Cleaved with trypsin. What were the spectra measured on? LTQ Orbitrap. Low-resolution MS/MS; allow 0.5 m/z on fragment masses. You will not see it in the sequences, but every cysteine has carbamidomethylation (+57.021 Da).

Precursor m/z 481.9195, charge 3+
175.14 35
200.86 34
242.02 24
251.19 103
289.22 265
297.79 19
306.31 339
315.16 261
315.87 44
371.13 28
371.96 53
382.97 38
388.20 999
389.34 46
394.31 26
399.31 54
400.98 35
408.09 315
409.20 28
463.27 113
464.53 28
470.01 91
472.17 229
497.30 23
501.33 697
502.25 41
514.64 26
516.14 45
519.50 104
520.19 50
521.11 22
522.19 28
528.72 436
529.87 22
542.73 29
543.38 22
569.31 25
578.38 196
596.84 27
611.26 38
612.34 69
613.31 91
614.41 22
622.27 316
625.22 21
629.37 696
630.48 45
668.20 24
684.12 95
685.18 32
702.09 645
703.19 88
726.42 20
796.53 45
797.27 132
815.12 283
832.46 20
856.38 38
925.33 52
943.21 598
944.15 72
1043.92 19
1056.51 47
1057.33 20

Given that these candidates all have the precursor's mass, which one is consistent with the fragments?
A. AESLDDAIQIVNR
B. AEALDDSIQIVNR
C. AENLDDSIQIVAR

Which one? A, AESLDDAIQIVNR. Matches (b and y ions) = 20 for A, 16 for B and 5 for C.

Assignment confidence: high
Matched peaks:
175.14: y1
251.19: y4(2+)
289.22: y2
315.16: y5(2+)
371.13: y3-NH3
371.96: y6(2+)
388.20: y3
389.34: y3 13C
408.09: b8(2+)
463.27: b9-H2O(2+)
472.17: b9(2+)
501.33: y4
502.25: y4 13C
516.14: b5
522.19: y9(2+)
528.72: b10(2+)
578.38: b11(2+)
612.34: y5-NH3
613.31: y11-H2O(2+) or b6-H2O
622.27: y11(2+)
629.37: y5
630.48: y5 13C
684.12: b7-H2O
685.18: b7-H2O 13C
702.09: b7
703.19: b7 13C
797.27: b8-H2O
815.12: b8
943.21: b9
944.15: b9 13C
1056.51: b10
1057.33: b10 13C